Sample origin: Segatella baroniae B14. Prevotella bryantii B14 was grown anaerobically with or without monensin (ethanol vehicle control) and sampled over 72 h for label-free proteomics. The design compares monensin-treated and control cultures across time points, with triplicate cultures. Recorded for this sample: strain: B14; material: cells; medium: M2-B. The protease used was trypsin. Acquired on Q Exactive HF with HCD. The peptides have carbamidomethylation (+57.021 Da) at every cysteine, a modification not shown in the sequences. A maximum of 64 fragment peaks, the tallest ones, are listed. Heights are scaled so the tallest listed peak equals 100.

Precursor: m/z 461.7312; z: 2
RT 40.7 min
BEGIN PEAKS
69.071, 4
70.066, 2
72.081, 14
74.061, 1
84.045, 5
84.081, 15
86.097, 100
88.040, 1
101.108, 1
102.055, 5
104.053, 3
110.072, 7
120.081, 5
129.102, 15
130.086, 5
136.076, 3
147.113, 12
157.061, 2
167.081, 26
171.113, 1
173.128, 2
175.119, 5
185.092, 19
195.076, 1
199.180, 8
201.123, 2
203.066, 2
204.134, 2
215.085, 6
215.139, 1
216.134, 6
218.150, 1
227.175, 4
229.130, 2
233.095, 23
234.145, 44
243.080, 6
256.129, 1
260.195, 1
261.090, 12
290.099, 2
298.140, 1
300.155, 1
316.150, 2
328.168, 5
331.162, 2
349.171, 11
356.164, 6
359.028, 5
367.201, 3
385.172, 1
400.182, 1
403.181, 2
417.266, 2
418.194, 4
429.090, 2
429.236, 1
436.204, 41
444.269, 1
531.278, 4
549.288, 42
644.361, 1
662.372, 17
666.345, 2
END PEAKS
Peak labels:
* 147.113 = y1 +K
* 234.145 = y2 +S
* 349.171 = y3 +D
* 436.204 = y4 +S
* 549.288 = y5 +L
* 662.372 = y6 +I
* 261.090 = b2 +EM
* 129.102 = y1-H2O
* 130.086 = y1-NH3
* 216.134 = y2-H2O
* 331.162 = y3-H2O
* 418.194 = y4-H2O
* 531.278 = y5-H2O
* 644.361 = y6-H2O
* 243.080 = b2-H2O
* 356.164 = b3-H2O
* 102.055 = a1
* 233.095 = a2
* 173.128 = internal LS-CO
* 199.180 = internal IL-CO
* 201.123 = internal LS
* 203.066 = internal SD
* 227.175 = internal IL
* 290.099 = internal SDS
* 298.140 = internal LSD-H2O
* 316.150 = internal LSD
* 403.181 = internal LSDS
* 429.236 = internal ILSD
* 84.045 = E-H2O immonium
* 84.081 = K-NH3 immonium
* 86.097 = L/I immonium
* 88.040 = D immonium
* 101.108 = K immonium
* 104.053 = M immonium
First choice: EMILSDSK [99%]
Intensity explained: 76%
Bonds covered: 6 of 7
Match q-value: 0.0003
Source protein: Pyruvate, phosphate dikinase (ppdK, D8DWY7)
Location: 611-618
Species: Segatella baroniae
Neutral mass: 921.448 Da